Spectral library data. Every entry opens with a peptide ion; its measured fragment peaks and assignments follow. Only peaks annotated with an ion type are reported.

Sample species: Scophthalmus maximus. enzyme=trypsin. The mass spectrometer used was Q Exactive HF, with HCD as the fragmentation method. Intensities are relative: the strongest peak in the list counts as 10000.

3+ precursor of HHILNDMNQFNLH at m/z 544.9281
110.071   8474 <imm H> | 120.081   5554 <imm F> | 156.077   8028 <y1> | 251.150   2210 <b4^2> | 269.162   1941 <y2>
275.125   6451 <b2> | 308.171   1474 <b5^2> | 365.685   9427 <b6^2> | 370.198   3610 <b3-H2O> | 383.203   2018 <y3>
388.211   3345 <b3> | 501.294   4232 <b4> | 530.270   3533 <y4> | 658.331   1629 <y5> | 730.365   10000 <b6>
772.374   4474 <y6> | 861.412   2311 <b7>
Posterior probability: 99%

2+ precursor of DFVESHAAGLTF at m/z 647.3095
110.071   1886 <imm H> | 120.081   9658 <imm F> | 143.118   1188 <internal GL-CO> | 166.086   10000 <y1> | 171.113   1157 <internal GL>
197.129   1450 <internal LT-H2O> | 201.123   1500 <internal VE-CO> | 215.139   2133 <internal LT> | 229.118   1675 <internal VE> | 235.108   7534 <a2>
249.124   1025 <y2-H2O> | 263.103   4932 <b2> | 267.134   7661 <y2> | 507.256   1105 <y10-H2O^2> | 638.316   1241 <parent-H2O^2>
638.805   1072 <parent-NH3^2> | 715.308   1493 <b6> | 786.341   3252 <b7> | 803.409   887 <y8> | 857.382   2769 <b8>
914.402   7783 <b9> | 932.443   1033 <y9> | 999.495   2610 <a10> | 1027.481   4866 <b10> | 1031.518   861 <y10>
1110.528   1748 <b11-H2O> | 1128.538   1180 <b11>
Posterior probability: 99%

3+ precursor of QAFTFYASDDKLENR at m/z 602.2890
120.081   10000 <imm F> | 131.081   1545 <internal AS-CO> | 136.076   4177 <imm Y> | 159.076   1562 <internal AS> | 172.108   2313 <a2>
175.119   1328 <y1> | 182.092   1903 <b2-H2O> | 183.076   712 <b2-NH3> | 200.103   1355 <b2> | 207.113   710 <internal YA-CO>
221.129   2856 <internal FT-CO> | 231.114   945 <internal FT-H2O> | 235.107   674 <internal YA> | 249.123   2051 <internal FT> | 283.144   1558 <internal FY-CO>
289.162   1912 <y2> | 311.138   731 <internal FY> | 330.143   1026 <b3-NH3> | 330.194   961 <y5^2> | 387.709   1833 <y6^2>
412.188   701 <internal TFY> | 418.202   1655 <y3> | 431.193   1801 <b4-NH3> | 488.739   2499 <y8^2> | 524.257   3799 <y9^2>
531.289   3188 <y4> | 577.279   1334 <b5-H2O> | 596.286   6855 <parent-H2O^3> | 605.788   6533 <y10^2> | 659.383   1631 <y5>
679.322   5000 <y11^2> | 729.847   2754 <y12^2> | 740.339   1305 <b6-H2O> | 774.409   1670 <y6> | 803.379   1809 <y13^2>
803.885   2125 <y13^2 M+1> | 811.375   584 <b7-H2O> | 838.894   631 <y14^2> | 889.437   1370 <y7> | 976.478   6279 <y8>
1013.432   667 <b9-H2O> | 1047.513   5298 <y9> | 1210.570   1580 <y10>
Posterior probability: 99%